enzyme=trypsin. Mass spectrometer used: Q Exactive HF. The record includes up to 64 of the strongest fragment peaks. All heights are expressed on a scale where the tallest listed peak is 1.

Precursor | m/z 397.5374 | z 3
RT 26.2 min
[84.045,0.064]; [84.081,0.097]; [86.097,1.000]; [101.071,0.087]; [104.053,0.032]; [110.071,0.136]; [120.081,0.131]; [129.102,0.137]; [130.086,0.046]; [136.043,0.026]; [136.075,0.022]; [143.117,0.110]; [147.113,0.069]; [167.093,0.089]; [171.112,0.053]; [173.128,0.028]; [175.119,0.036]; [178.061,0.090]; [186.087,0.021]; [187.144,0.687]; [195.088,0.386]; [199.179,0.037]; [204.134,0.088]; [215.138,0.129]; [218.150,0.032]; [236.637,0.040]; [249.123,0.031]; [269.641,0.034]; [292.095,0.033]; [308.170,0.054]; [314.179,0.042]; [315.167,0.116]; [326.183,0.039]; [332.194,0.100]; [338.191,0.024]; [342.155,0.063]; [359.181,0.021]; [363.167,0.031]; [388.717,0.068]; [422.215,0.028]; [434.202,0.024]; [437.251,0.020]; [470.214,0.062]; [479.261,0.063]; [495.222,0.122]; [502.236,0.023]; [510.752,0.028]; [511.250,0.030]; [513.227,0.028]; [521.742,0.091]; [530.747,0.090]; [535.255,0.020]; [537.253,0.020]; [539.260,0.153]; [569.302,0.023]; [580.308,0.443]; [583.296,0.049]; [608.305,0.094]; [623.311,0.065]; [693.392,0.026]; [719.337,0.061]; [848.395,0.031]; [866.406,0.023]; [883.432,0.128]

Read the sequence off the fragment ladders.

The precursor appears at m/z 397.5374 with charge 3+; its neutral mass is 1189.590 Da.

Starting from water plus a proton (19.018), the y series reads from the C-terminus:
y1 147.113: +128.095 = K
y2 204.134: +57.021 = G
y3 332.194: +128.060 = Q
y4 495.222: +163.028 = M(+31.99)
y5 608.305: +113.083 = L/I
y7 883.432: +275.127 = maybe F + Q, or K + M(+15.99); order not shown
MH+ - last y ion: 307.17 = a gap that this step does not resolve

Series: b; read from: N-terminus; start: a proton (1.007):
b2 171.112: +170.105 = maybe A + V, or G + L/I; order not shown
b3 308.170: +137.058 = H
b5 583.296: +275.126 = maybe F + Q, or K + M(+15.99); order not shown

Reading, N- to C-terminus: <gap 170.105>H<gap 275.126>LM[Dioxidation]QGK (unresolved stretches are given as masses). Mass does not tell L from I, so L stands for either.

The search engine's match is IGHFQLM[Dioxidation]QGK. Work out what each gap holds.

170.105: IG, 170.106 by calculation
275.126: FQ, 275.127 by calculation
Calculated mass 1189.591 Da; observed 1189.590 Da.

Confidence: 90%
Peak labels: 84.045: immonium Q-NH3, 84.081: immonium K-NH3, 86.097: immonium L/I, 101.071: immonium Q, 104.053: immonium M, 110.071: immonium H, 120.081: immonium F, 129.102: y1-H2O, 130.086: y1-NH3, 143.117: a2, 147.113: y1, 167.093: int. GH-CO, 171.112: b2, 186.087: int. QG, 195.088: int. GH, 204.134: y2, 292.095: int. M[Dioxidation]Q, 308.170: b3, 314.179: y3-H2O, 315.167: y3-NH3, 332.194: y3, 342.155: int. GHF, 470.214: int. GHFQ, 495.222: y4, 502.236: y8-NH3++, 510.752: y8++, 511.250: y8++ isotope, 530.747: y9-NH3++, 539.260: y9++, 583.296: b5, 608.305: y5, 719.337: y6-NH3, 866.406: y7-NH3, 883.432: y7